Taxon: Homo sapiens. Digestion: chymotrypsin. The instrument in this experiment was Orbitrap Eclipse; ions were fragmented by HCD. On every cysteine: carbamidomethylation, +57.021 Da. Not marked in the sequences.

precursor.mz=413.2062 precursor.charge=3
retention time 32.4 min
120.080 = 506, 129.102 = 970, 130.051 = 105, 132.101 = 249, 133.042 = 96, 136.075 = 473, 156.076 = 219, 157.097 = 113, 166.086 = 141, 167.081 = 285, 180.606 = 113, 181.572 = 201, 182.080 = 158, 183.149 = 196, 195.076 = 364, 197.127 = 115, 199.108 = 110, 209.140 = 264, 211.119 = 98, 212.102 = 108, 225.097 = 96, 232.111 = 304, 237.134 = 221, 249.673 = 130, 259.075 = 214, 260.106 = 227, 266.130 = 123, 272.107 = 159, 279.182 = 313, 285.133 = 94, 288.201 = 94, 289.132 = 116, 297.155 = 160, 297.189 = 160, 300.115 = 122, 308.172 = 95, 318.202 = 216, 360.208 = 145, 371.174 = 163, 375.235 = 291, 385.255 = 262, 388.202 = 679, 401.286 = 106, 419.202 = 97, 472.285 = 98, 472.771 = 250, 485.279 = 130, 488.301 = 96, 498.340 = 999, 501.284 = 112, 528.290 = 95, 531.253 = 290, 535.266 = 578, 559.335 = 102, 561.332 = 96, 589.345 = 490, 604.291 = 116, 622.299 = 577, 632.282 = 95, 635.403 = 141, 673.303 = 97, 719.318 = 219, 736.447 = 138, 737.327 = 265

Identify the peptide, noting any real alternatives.
KCVLDSCRSL
Confidence: 0.99

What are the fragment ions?
132.101 y1; 133.042 imm C(cam); 272.107 b2-NH3; 289.132 b2; 360.208 a3; 371.174 b3-NH3; 375.235 y3; 388.202 b3; 501.284 b4; 535.266 y4; 604.291 y5-H2O; 622.299 y5; 719.318 y6-H2O; 737.327 y6

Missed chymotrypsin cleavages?
The peptide has 1, after L4.

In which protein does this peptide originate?
Cysteine desulfurase (NFS1, Q9Y697), residues 157 to 166.